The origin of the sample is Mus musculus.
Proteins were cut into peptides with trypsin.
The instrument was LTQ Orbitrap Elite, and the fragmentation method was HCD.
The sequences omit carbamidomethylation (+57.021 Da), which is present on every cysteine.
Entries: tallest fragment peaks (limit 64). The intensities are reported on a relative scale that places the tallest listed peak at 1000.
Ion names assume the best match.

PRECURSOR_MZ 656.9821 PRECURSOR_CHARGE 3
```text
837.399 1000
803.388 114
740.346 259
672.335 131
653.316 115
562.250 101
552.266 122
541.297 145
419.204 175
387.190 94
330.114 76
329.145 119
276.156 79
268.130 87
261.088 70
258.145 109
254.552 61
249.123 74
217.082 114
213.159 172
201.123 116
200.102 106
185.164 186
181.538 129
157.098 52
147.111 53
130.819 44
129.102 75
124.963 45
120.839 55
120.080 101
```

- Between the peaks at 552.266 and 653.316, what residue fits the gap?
  Spacing 101.050 -> threonine (T), residue mass 101.048.

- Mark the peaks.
  837.399 y7 | 740.346 y6 | 185.164 a2 | 419.204 y7^2+ | 213.159 b2 | 541.297 b5 | 672.335 b6 | 552.266 y4 | 329.145 internal-AQE | 653.316 y5 | 217.082 internal-TD | 803.388 b7 | 258.145 y2-H2O | 200.102 internal-AQ | 120.080 immonium F | 562.250 internal-PSTFE | 387.190 y3-H2O | 276.156 y2 | 129.102 y1-H2O | 249.123 internal-TF | 147.111 y1

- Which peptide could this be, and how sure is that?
  IVAQEMMTDLPSTFEEK (99%)

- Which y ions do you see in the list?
  y1, y2, y4, y5, y6 and y7.

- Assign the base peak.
  The peak at m/z 837.399 comes from y7, that is, the last 7 residues (PSTFEEK), charge 1+.

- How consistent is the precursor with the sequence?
  Compared with the calculated m/z (656.9813), the error amounts to +1.2 ppm.

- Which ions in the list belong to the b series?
  b2, b5, b6 and b7.